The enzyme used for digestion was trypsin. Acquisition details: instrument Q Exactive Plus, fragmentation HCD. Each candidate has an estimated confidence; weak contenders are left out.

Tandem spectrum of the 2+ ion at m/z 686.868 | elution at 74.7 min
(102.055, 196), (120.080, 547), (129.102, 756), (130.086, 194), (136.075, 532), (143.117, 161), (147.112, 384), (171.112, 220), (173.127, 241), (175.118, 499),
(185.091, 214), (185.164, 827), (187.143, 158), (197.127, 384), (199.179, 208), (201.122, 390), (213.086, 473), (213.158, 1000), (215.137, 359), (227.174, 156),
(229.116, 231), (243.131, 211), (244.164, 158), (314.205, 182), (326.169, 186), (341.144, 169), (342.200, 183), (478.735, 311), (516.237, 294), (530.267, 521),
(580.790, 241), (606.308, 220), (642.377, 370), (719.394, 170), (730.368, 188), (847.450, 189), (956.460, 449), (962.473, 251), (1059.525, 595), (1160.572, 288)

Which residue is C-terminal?
Lysine, K.

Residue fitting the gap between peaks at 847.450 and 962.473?
The distance between the peaks is 115.023, which fits the residue mass of aspartate (D), 115.027.

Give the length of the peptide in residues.
It contains 13 residues.

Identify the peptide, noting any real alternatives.
VLTPDQIDLSSGK
Reliability: 99%

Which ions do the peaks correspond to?
b2+ 213.16; a2+ 185.16; y1-H2O+ 129.10; y10+ 1059.53; y10++ 530.27; y1+ 147.11; y11+ 1160.57; y9+ 962.47; y11++ 580.79; y6+ 606.31; y1-NH3+ 130.09; y8+ 847.45; internal IDL 342.20; b3+ 314.21; y7+ 719.39; internal PDQ 341.14